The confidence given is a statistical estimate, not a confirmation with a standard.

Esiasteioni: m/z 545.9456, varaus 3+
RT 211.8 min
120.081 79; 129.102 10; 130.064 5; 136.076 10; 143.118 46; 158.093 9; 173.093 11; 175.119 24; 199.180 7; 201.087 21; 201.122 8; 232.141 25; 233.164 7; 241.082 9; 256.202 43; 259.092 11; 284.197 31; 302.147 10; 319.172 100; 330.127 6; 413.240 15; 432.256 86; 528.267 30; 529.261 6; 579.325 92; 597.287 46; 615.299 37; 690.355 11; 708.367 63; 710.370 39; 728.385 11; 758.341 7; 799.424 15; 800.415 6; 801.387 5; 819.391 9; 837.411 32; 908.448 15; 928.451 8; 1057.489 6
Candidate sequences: {"[Carbamidomethyl]-LLEDSLAEEFLSGR": 0.75, "other": 0.25}
Measured neutral mass: 1634.815 Da
Labelled peaks: [(120.081, "Imm-F"), (143.118, "a1"), (158.093, "y1-NH3"), (173.093, "internal AE-CO"), (175.119, "y1"), (201.087, "internal AE"), (201.122, "internal SL"), (232.141, "y2"), (241.082, "internal EE-H2O"), (256.202, "a2"), (259.092, "internal EE"), (284.197, "b2"), (302.147, "y3-NH3"), (319.172, "y3"), (330.127, "internal AEE"), (413.240, "b3"), (432.256, "y4"), (528.267, "b4"), (579.325, "y5"), (597.287, "b5-H2O"), (615.299, "b5"), (690.355, "y6-H2O"), (708.367, "y6"), (710.370, "b6-H2O"), (728.385, "b6"), (799.424, "b7"), (837.411, "y7"), (908.448, "y8")]

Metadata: Proteolysis was carried out with trypsin. Which instrument and fragmentation? Q Exactive and HCD.